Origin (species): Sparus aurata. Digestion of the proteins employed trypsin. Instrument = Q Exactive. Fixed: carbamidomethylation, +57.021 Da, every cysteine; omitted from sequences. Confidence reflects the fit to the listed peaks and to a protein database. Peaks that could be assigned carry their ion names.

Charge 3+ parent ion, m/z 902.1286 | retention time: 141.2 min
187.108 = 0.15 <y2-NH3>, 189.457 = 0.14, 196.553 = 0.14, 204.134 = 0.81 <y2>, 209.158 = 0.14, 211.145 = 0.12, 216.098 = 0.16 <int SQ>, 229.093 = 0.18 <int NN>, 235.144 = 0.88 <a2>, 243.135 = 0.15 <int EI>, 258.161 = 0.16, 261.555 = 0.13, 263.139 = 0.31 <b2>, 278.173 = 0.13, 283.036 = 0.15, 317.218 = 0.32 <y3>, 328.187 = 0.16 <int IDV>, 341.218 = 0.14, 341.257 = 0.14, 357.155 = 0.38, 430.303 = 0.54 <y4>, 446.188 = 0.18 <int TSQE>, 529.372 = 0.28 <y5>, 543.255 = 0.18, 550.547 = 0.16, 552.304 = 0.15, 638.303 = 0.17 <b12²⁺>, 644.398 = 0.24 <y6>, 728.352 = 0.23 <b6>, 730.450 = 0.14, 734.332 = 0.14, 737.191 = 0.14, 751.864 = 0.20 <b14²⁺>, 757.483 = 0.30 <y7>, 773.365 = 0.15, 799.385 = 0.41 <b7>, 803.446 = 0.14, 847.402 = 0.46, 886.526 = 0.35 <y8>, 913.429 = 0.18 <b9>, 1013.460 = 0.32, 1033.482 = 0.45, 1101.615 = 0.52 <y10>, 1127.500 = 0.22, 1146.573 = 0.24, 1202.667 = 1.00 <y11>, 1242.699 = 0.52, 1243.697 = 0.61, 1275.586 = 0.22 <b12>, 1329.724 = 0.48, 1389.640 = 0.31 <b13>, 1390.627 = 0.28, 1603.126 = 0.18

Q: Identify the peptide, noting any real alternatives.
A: {"YVWAAHAGGTFNNITSQEIDVLIGK": 0.99}

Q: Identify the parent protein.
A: Profilin (PFN2, A0A671ULN2), residues 29 to 53.

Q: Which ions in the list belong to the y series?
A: y2, y3, y4, y5, y6, y7, y8, y10 and y11.

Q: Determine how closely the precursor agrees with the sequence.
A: Theoretical m/z 902.1292; mass error -0.6 ppm.